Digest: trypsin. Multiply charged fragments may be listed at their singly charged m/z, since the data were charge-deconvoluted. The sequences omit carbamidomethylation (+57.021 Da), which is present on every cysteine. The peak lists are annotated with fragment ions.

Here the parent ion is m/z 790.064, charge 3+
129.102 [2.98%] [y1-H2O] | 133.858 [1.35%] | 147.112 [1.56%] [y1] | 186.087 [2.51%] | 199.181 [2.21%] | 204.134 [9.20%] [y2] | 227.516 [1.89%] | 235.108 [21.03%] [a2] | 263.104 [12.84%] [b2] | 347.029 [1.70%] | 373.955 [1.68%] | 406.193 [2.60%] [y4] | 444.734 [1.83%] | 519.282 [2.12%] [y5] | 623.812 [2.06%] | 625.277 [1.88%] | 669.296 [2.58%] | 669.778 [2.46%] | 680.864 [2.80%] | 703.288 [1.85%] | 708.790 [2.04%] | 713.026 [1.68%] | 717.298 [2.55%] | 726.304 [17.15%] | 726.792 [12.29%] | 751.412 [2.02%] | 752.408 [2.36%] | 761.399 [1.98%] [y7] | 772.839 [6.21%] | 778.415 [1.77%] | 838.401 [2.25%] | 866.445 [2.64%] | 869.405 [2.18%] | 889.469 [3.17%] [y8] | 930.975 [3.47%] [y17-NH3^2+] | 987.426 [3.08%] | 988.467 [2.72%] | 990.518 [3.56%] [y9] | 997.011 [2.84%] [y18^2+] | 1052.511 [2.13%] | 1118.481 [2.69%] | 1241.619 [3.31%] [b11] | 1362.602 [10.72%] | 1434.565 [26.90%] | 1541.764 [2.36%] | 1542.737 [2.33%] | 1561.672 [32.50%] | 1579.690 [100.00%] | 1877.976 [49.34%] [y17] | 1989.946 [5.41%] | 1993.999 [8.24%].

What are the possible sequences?
DFIDPATREPVHTQELLSDGK (prob. 99%)

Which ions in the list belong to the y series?
y1, y2, y4, y5, y7, y8, y9, y17 and y18.

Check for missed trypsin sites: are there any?
The peptide has 1, after R8.